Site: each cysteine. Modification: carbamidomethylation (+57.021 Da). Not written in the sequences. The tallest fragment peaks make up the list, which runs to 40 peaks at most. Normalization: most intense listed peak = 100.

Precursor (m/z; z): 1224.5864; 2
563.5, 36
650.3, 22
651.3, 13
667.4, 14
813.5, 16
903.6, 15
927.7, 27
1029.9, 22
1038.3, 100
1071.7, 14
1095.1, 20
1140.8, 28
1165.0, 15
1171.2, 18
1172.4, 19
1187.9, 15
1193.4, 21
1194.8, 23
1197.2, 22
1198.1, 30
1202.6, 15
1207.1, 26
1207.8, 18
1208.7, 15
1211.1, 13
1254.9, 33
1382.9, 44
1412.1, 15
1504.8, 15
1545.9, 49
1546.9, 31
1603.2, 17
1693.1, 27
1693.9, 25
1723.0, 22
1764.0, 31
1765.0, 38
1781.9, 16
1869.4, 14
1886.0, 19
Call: EMLPDVAFYQNNVNYSPTFAK
Match probability: 0.90
Next best: -
Elemental formula: C112H162N26O34S
Mass error: +4.7 ppm
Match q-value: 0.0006
From protein: Thioredoxin-like protein YusE (yusE, O32171)
Location: 41-61
Measured neutral mass: 2447.158 Da
Order taken from the database: E1-L3, P4-V6, N12-V13, Y15-S16, P17-K21
Fragment annotation: 563.5 y5, 667.4 b6-H2O, 813.5 y7, 903.6 b8, 927.7 y8, 1038.3 y18++, 1140.8 y10, 1194.8 b10, 1254.9 y11, 1382.9 y12, 1545.9 y13, 1546.9 y13 M+1, 1693.1 y14, 1693.9 y14 M+1, 1764.0 y15, 1765.0 y15 M+1, 1781.9 b15-NH3, 1886.0 b16

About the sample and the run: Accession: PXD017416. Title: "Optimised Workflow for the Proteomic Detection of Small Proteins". The biological source of the sample is Bacillus subtilis subsp. subtilis str. 168. Cells sonicated; optional small-protein enrichment on 8.5 nm pore styrene-divinylbenzene resin; TCEP/iodoacetamide; digestion with trypsin, Lys-C or Arg-C (RapiGest in main experiment); C18 tips; nanoLC C18 20 cm; top20 CID on Orbitrap Elite or top10 HCD on Q Exactive. Experimental condition: strain: 168 trp+; material: cells (intracellular proteins); extract: Lys-C digest; method: LTQ Orbitrap Elite, CID. Digestion enzyme: trypsin. Frag. method: CID. Fragments were measured at unit resolution, so match them within 0.5 m/z.